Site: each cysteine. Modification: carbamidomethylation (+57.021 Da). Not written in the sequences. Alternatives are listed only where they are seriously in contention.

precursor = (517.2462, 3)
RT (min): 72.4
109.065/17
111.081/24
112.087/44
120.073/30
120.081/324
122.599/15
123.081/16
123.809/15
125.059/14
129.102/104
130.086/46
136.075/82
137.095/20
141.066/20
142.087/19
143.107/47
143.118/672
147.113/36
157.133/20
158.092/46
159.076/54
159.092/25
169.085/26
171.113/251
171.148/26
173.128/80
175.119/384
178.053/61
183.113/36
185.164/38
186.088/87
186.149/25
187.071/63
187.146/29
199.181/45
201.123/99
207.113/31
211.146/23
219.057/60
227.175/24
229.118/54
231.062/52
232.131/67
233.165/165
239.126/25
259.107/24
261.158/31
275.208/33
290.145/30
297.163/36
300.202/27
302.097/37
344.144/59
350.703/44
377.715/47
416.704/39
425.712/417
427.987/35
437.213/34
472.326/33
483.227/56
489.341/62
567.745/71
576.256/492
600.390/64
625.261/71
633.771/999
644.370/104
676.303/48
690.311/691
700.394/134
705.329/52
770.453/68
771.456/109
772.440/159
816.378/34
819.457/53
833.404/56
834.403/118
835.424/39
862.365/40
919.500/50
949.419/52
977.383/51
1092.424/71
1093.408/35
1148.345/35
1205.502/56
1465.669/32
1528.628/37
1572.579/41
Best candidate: GLLDDADQERFDR
Confidence: almost certain
PTMs: none
Elemental formula: C64H100N20O25
Theoretical neutral mass: 1548.7168 Da
Bonds covered: 9 of 12
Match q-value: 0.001
Observed mass: 1548.717 Da
Specificity: one end was not made by the enzyme
Peak assignments:
* 175.119 = y1
* 290.145 = y2
* 437.213 = y3
* 297.163 = y4²⁺
* 425.712 = y6²⁺
* 483.227 = y7²⁺
* 576.256 = y9²⁺
* 633.771 = y10²⁺
* 690.311 = y11²⁺
* 171.113 = b2
* 158.092 = y1-NH3
* 705.329 = y5-NH3
* 416.704 = y6-H2O²⁺
* 567.745 = y9-NH3²⁺
* 625.261 = y10-NH3²⁺
* 143.118 = a2
* 159.076 = internal-DA-CO
* 187.071 = internal-DA
* 199.181 = internal-LL-CO
* 201.123 = internal-LD-CO
* 227.175 = internal-LL
* 229.118 = internal-LD
* 231.062 = internal-DD
* 302.097 = internal-DDA
* 344.144 = internal-LDD
* 112.087 = imm. R-NH3
* 120.081 = imm. F

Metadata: The sample: organism: bacterioplankton community (unclassified bacteria); material: seawater, 0.2-3 µm filter fraction (free-living bacteria); setting: coastal North Sea, 1 m depth, spring phytoplankton bloom; time: sampling day 7; time of day: 9 pm (late); fraction: gel slice 20. The protein sample was treated with trypsin for digestion. Instrument used: Q Exactive. Fragmentation used: HCD.